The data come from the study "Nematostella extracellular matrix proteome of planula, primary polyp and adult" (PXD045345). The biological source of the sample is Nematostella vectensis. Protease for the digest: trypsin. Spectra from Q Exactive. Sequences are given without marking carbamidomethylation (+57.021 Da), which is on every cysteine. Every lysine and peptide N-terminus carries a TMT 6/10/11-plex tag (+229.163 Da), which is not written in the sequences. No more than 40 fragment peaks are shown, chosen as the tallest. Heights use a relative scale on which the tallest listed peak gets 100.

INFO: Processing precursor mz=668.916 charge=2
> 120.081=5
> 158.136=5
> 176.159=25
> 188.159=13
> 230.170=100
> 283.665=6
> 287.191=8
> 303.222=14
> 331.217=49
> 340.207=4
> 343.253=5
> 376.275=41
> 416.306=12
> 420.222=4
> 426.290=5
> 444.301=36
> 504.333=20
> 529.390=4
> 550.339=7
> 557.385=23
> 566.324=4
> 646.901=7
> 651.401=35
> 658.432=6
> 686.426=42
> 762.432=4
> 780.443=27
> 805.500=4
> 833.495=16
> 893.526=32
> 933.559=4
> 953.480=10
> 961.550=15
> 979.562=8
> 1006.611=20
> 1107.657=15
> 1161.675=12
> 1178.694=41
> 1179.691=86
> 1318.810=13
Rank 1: TILEFQK
Confidence: 99%
Alternatives: none in contention
Calculated mass: 1335.8168 Da
Bond coverage: 6 of 6
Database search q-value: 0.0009
Protein's organism: Nematostella vectensis
Residues the ladder does not order: none
Fragment ions: [(120.08, "F immonium"), (230.17, "intact tag"), (303.22, "a1"), (331.22, "b1"), (376.28, "y1"), (416.31, "a2"), (426.29, "b2-H2O"), (444.30, "b2"), (504.33, "y2"), (529.39, "a3"), (557.39, "b3"), (651.40, "y3"), (658.43, "a4"), (686.43, "b4"), (762.43, "y4-H2O"), (780.44, "y4"), (805.50, "a5"), (833.50, "b5"), (893.53, "y5"), (933.56, "a6"), (961.55, "b6"), (1006.61, "y6")]